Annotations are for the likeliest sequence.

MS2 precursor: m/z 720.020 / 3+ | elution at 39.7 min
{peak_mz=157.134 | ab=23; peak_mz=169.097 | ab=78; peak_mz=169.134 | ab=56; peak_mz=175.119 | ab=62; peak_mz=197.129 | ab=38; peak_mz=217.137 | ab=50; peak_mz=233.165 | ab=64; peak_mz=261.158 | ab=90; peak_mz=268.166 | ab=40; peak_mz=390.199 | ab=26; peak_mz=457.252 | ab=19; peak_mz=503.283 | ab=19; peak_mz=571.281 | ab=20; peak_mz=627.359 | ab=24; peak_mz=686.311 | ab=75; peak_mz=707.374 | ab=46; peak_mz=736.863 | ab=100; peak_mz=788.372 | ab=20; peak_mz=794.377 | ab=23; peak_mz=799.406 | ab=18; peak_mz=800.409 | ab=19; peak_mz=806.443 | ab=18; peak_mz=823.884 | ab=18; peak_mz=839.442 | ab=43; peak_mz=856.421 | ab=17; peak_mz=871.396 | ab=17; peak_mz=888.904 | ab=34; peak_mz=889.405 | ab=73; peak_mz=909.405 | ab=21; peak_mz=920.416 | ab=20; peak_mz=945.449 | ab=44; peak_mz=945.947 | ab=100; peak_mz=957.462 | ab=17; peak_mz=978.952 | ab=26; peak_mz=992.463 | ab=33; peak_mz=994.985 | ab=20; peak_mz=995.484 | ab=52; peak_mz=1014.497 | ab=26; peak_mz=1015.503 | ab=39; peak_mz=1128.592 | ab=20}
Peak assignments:
- y(1), 175.119
- y(6), 856.421
- y(11)++, 736.863
- y(12)++, 794.377
- y(14)++, 909.405
- b(5), 571.281
- b(6), 686.311
- b(8), 920.416
- b(14)++, 871.396
- b(16)++, 992.463
- a(2), 157.134
Candidate: ALRDDDFSPERFEYIER
Posterior probability: 0.90
PTMs: none
Molecular formula: C95H140N26O32
Calculated mass: 2157.0127 Da
Bond coverage: 7 of 16
Precursor neutral mass: 2157.038 Da

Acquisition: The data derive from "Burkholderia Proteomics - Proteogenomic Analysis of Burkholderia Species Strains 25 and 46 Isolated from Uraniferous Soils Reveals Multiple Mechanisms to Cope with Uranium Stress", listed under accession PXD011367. The sample comes from Burkholderia sp. H5.7(2011). The sample: strain: SRS-46; genome: SAMN08567954; material: cells; treatment: untreated (no uranium); dose: 0 µM uranium; time: 1 day; medium: 4 M medium with 0.04% yeast extract. Digestion was done with trypsin. The mass spectrometer used for acquisition was Q Exactive.